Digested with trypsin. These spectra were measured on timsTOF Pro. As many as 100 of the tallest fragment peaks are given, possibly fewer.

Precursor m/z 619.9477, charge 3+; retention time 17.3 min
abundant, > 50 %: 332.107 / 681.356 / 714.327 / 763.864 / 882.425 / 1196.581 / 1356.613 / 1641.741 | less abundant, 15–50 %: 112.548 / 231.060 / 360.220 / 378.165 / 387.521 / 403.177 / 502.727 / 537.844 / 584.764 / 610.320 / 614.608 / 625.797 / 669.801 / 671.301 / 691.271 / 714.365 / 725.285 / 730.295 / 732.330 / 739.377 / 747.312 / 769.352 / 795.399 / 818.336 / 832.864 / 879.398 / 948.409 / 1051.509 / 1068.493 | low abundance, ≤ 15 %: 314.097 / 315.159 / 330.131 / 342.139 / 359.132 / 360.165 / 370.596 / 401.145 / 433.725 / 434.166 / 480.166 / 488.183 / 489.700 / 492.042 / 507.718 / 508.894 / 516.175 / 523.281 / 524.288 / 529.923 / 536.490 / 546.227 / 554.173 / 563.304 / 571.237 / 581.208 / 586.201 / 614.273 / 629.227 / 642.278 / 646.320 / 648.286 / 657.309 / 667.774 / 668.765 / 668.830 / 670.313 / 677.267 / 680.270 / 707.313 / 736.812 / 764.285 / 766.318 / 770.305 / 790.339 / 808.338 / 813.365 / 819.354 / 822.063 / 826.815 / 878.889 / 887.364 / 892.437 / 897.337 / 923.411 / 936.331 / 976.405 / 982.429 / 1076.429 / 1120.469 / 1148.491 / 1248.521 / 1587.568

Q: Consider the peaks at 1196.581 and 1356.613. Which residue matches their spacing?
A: The observed gap, 160.032, agrees with the residue mass of cysteine (C) with carbamidomethylation, 160.031.

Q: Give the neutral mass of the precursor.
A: Result 1856.821 Da; calc: (m/z − 1.00728) × 3.

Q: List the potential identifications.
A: TDDVAC[Carbamidomethyl]KGESGGASYVNK
Confidence: high, 99%
Also possible: none in contention

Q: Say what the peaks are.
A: 1641.741 (y16), 1356.613 (y13), 332.107 (b3), 1196.581 (y12), 714.327 (y14^2+), 882.425 (y9), 763.864 (y15^2+), 681.356 (y6), 610.320 (y5), 1068.493 (y11), 360.220 (y3), 795.399 (y8), 948.409 (a9), 231.060 (internal-DD), 614.608 (prec-NH3^3+ 13C), 669.801 (y13-H2O^2+), 614.273 (prec-NH3^3+), 330.131 (internal-DDV), 314.097 (b3-H2O), 790.339 (b7), 1248.521 (b13), 878.889 (y17^2+), 1120.469 (b11), 523.281 (y4), 976.405 (b9), 360.165 (internal-AC[Carbamidomethyl]K)

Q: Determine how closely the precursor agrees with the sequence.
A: theoretical_mz=619.9476; error=+0.1 ppm.